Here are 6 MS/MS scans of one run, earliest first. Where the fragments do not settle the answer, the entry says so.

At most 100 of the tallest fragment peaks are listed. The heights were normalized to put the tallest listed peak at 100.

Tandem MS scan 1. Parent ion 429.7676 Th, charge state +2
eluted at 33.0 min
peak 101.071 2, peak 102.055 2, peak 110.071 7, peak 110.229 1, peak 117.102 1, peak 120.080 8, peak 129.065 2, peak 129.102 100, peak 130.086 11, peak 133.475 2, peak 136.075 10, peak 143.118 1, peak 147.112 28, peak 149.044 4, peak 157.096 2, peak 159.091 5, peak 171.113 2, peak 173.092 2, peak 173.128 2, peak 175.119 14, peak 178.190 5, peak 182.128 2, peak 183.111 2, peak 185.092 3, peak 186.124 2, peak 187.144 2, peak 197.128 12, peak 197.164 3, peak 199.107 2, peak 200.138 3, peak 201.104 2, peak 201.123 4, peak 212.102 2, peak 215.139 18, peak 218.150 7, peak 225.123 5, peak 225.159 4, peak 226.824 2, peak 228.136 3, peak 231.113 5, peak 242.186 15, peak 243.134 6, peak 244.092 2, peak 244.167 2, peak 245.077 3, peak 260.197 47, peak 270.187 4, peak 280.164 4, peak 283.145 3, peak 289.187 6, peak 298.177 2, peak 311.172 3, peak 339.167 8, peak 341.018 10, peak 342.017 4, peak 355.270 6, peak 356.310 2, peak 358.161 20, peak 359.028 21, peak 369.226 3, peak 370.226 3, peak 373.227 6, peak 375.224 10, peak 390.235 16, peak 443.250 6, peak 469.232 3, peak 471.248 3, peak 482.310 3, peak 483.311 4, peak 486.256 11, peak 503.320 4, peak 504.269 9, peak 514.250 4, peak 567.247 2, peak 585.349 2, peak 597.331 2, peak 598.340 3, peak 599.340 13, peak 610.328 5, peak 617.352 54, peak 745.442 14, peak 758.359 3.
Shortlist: no peptide assigned

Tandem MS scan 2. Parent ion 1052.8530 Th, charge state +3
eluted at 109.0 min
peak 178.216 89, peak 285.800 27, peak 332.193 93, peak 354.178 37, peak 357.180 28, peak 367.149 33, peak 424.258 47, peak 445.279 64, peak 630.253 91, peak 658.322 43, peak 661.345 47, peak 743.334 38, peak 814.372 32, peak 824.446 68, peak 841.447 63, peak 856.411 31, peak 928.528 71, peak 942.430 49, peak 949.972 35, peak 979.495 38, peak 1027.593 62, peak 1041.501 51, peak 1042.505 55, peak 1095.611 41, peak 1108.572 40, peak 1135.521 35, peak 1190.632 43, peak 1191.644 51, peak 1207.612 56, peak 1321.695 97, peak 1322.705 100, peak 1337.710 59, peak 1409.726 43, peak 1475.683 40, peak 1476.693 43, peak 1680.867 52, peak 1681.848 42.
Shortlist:
* ETFHDIAQVASEFPGAQ[Deamidated]HYVGGNAALIGQK | 55%
* ETFHDIAQVASEFPGAQHYVGGNAALIGQK with an M+1 precursor | 5%
The extra dalton could be deamidation or an isotope peak.
Fragment annotation (top candidate): 332.19 y3; 445.28 y4; 928.53 y10; 1027.59 y11; 1190.63 y12; 1681.85 y17; 841.45 y17++; 979.50 y19++; 1207.61 y24++; 630.25 b5; 743.33 b6; 814.37 b7; 942.43 b8; 1041.50 b9; 1475.68 b13; 1042.51 b9 isotope; 1191.64 y12 isotope; 1476.69 b13 isotope

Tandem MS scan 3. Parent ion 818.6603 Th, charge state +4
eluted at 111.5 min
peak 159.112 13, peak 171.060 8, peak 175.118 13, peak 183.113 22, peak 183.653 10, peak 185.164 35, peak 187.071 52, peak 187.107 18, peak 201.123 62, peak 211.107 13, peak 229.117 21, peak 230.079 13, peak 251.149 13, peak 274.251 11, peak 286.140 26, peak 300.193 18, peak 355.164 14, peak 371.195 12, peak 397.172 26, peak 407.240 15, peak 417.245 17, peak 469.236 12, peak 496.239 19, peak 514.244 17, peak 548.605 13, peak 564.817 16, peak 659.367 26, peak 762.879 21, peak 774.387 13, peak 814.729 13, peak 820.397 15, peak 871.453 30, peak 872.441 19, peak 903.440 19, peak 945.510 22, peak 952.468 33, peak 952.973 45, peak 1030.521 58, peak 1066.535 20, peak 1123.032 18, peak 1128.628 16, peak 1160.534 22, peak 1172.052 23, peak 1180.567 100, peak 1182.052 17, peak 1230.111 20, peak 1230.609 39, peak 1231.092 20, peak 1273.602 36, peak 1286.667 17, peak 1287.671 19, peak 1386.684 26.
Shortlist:
* EVGEVSVLVN[Deamidated]NAGVVSGHHLLEC[Carbamidomethyl]PDELIER | 55%
* EVGEVSVLVNN[Deamidated]AGVVSGHHLLEC[Carbamidomethyl]PDELIER | 35%
Same sequence; the site is what is uncertain.
Fragment annotation (top candidate): 175.12 y1; 417.25 y3; 659.37 y5; 774.39 y6; 871.45 y7; 1160.53 y9; 1273.60 y10; 1386.68 y11; 952.47 y16++; 1030.52 y18++; 1180.57 y21++; 1230.11 y22++; 820.40 y22+++; 1286.67 y23++; 229.12 b2; 286.14 b3; 514.24 b5; 1172.05 y21-NH3++; 211.11 b2-H2O; 397.17 b4-H2O; 496.24 b5-H2O; 201.12 a2; 159.11 internal VS-CO; 187.07 internal GE; 187.11 internal VS; 230.08 internal N[Deamidated]N; 251.15 internal HL; 300.19 internal SVL; 952.97 y16++ isotope; 1230.61 y22++ isotope

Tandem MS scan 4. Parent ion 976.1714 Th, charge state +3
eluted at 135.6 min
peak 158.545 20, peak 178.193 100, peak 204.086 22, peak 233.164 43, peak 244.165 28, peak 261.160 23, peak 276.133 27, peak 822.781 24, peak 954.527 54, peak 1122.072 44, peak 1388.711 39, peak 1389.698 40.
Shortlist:
* FLFAGFPGTFSLQDKESVPSASPTGIPK with an M+1 precursor | 60%
Fragment annotation: 244.17 y2; 954.53 y10; 1122.07 y22++; 1389.70 y27++; 261.16 b2; 233.16 a2; 276.13 internal FAG

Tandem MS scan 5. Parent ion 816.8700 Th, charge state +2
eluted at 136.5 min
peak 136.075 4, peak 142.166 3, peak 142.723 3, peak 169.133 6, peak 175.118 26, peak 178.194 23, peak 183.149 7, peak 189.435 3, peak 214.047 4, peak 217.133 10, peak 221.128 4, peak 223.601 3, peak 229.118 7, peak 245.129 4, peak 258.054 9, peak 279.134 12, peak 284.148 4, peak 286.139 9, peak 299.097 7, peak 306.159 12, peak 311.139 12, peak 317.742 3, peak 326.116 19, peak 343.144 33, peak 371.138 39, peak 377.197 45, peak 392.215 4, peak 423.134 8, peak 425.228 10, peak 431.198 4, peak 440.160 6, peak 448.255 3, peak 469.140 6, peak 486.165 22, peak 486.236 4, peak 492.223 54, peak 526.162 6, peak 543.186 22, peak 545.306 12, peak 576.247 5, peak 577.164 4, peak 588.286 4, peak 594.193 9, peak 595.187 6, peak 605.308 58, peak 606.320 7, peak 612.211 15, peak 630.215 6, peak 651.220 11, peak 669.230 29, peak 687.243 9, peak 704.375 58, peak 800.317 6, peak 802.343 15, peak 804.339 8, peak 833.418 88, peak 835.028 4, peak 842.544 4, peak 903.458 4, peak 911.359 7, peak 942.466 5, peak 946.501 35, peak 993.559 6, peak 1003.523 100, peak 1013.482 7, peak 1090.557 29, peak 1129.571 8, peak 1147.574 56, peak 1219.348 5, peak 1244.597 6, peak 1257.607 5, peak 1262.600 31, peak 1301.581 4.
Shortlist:
* C[Carbamidomethyl]N[Ammonia-loss]LDGSGLEVIDAMR | 75%
Fragment annotation: 175.12 y1; 306.16 y2; 377.20 y3; 492.22 y4; 605.31 y5; 704.38 y6; 833.42 y7; 946.50 y8; 1003.52 y9; 1090.56 y10; 1147.57 y11; 1262.60 y12; 258.05 b2; 371.14 b3; 486.17 b4; 543.19 b5; 630.22 b6; 687.24 b7; 800.32 b8; 588.29 y5-NH3; 1129.57 y11-H2O; 1244.60 y12-H2O; 469.14 b4-NH3; 526.16 b5-NH3; 612.21 b6-H2O; 669.23 b7-H2O; 911.36 b9-H2O; 343.14 a3; 229.12 internal LD; 286.14 internal LDG; 431.20 internal IDAM

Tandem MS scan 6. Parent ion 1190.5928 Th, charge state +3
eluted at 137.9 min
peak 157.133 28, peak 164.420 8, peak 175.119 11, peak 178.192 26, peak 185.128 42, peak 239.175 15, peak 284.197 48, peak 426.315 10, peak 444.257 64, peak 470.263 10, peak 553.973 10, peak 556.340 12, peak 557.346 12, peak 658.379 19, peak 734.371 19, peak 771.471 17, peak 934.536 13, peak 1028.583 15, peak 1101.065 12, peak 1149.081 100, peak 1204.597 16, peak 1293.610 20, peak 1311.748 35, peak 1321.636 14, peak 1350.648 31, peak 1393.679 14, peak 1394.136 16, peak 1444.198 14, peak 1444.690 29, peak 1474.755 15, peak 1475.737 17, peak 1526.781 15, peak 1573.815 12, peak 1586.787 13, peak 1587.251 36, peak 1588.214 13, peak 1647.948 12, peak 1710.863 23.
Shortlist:
* ALVIGEVTSGGC[Carbamidomethyl]QPPQTYHVDDTN[Ammonia-loss]LYLTIPTAR | 35%
Fragment annotation: 175.12 y1; 444.26 y4; 557.35 y5; 658.38 y6; 771.47 y7; 934.54 y8; 1475.74 y13; 1101.07 y19++; 1293.61 y22++; 1350.65 y24++; 1394.14 y25++; 1444.69 y26++; 1587.25 y29++; 185.13 b2; 284.20 b3; 1204.60 y21-H2O++; 157.13 a2

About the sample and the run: This one is from Homo sapiens. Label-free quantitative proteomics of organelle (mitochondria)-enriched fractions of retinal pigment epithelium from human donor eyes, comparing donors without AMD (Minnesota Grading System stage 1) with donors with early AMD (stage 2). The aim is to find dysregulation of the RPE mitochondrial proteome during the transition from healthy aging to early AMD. Recorded for this sample: material: retinal pigment epithelium, organelle-enriched fraction; clinical group: no AMD (Minnesota Grading System stage 1). Digestion protease: trypsin. Acquisition was done on Orbitrap Fusion Lumos.